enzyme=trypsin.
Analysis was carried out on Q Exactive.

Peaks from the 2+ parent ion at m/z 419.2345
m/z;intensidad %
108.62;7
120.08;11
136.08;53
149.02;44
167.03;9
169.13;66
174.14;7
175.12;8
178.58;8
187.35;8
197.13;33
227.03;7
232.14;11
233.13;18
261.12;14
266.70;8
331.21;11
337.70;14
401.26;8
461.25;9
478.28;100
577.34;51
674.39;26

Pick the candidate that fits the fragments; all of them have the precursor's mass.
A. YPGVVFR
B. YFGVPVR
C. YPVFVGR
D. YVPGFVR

C - YPVFVGR.

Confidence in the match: confident
Labelled peaks: y1 (175.12); y2 (232.14); y3 (331.21); y4 (478.28); y5 (577.34); y6 (674.39); y6 2+ (337.70); b2 (261.12); y4-NH3 (461.25); a2 (233.13); int PV-CO (169.13); int PV (197.13); immonium F (120.08); immonium Y (136.08)